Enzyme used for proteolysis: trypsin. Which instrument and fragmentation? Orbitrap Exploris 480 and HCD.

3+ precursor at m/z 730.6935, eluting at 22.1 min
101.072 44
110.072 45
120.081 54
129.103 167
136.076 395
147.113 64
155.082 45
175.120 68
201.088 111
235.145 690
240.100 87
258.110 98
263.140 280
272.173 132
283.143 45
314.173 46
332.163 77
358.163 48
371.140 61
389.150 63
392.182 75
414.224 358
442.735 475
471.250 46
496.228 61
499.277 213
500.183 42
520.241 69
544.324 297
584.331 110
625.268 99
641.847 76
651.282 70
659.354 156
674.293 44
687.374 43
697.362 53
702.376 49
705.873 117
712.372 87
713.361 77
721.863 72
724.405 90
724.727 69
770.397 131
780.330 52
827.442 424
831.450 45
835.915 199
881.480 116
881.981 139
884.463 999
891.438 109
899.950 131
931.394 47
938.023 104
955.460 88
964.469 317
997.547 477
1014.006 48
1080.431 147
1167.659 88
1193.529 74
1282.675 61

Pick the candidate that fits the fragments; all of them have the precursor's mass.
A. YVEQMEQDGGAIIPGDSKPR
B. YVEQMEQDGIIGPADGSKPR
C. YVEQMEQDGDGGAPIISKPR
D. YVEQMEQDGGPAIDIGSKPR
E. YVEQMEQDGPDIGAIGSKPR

YVEQMEQDGIIGPADGSKPR, listed as B.

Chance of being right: 0.99
Labelled peaks:
175.120	y1
272.173	y2
544.324	y5
659.354	y6
827.442	y8
414.224	y8++
884.463	y9
442.735	y9++
997.547	y10
499.277	y10++
1167.659	y12
584.331	y12++
1282.675	y13
641.847	y13++
705.873	y14++
770.397	y15++
835.915	y16++
899.950	y17++
964.469	y18++
1014.006	y19++
263.140	b2
392.182	b3
520.241	b4
651.282	b5
780.330	b6
1080.431	b9
1193.529	b10
712.372	y7-H2O
713.361	y7-NH3
697.362	y14-NH3++
891.438	y17-NH3++
955.460	y18-H2O++
235.145	a2
155.082	internal GP
240.100	internal EQ-H2O
258.110	internal EQ
371.140	internal EQM-H2O
389.150	internal EQM
101.072	immonium Q
136.076	immonium Y